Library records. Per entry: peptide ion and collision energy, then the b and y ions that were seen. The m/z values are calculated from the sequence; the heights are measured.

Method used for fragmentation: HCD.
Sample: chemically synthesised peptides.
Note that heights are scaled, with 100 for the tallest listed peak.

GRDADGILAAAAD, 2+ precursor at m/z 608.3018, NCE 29
134.045	10	y1
205.082	39	y2
276.119	11	y3
343.167	4	b7++
347.156	7	y4
399.709	37	b8++
418.193	4	y5
435.227	100	b9++
470.746	75	b10++
506.265	19	b11++
515.221	10	b5
531.277	3	y6
541.783	2	b12++
572.242	3	b6
685.326	28	b7
798.410	28	b8
869.448	33	b9
940.485	35	b10
1011.522	25	b11

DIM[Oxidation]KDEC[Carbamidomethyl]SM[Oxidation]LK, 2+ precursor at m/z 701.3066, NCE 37
147.113	65	y1
229.118	97	b2
260.197	35	y2
376.154	32	b3
407.232	8	y3
494.264	11	y4
513.733	24	y8++
587.251	35	y9++
619.276	11	b5
654.295	30	y5
748.318	8	b6
783.338	35	y6
898.365	100	y7
908.349	8	b7
1026.459	57	y8

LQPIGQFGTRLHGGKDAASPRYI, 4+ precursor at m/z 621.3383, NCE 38
132.102	8	y1
242.150	44	b2
339.203	5	b3
548.319	15	y4
567.799	6	y11++
635.351	15	y5
636.328	7	y12++
677.689	22	y19+++
678.029	23	b20+++
706.388	13	y6
715.383	11	y20+++
747.734	19	y21+++
777.425	43	y7
849.955	28	y16++
892.452	22	y8
923.490	38	y17++
924.497	12	b18++
987.519	7	y18++
1016.030	92	y19++
1016.540	100	b20++
1072.572	19	y20++
1077.569	6	y10
1134.590	10	y11
1271.649	5	y12

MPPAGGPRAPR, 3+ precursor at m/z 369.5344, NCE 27
175.119	2	y1
229.101	2	b2
355.706	2	y7++
391.225	5	y8++
439.751	100	y9++
488.278	47	y10++

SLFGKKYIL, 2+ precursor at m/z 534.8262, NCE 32
132.102	24	y1
201.123	84	b2
245.186	18	y2
332.723	2	y5++
348.192	7	b3
361.234	5	y6++
412.737	6	b7++
434.768	100	y7++
469.279	14	b8++
491.310	19	y8++
536.344	21	y4
661.403	10	b6
664.439	10	y5
721.461	49	y6
824.466	29	b7
868.529	67	y7
937.551	12	b8

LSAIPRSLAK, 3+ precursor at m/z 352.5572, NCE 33
147.113	16	y1
201.123	6	b2
218.150	6	y2
272.160	2	b3
336.214	20	y6++
392.756	5	y7++
418.266	3	y4
428.274	3	y8++
455.279	1	b9++
471.790	6	y9++
574.367	3	y5
638.398	5	b6
671.420	100	y6
725.430	6	b7
784.504	9	y7
855.541	1	y8

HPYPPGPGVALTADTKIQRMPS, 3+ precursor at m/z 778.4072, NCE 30
203.103	19	y2
235.119	60	b2
398.182	20	b3
402.195	4	b8++
430.245	4	y7++
451.730	11	b9++
480.768	20	y8++
487.248	10	b10++
490.244	6	y4
538.282	2	y9++
573.800	4	y10++
594.314	2	b12++
618.303	11	y5
624.324	8	y11++
649.309	4	b6
680.866	4	y12++
716.385	4	y13++
731.387	26	y6
803.383	9	b8
842.956	4	y16++
859.482	9	y7
871.467	6	y17++
902.452	5	b9
919.993	21	y18++
960.530	15	y8
968.520	100	y19++
973.489	9	b10
1050.051	15	y20++
1066.059	5	b20++
1075.556	12	y9
1086.573	2	b11
1146.594	11	y10
1247.641	14	y11
1360.725	5	y12
1431.762	2	y13
1838.979	2	y18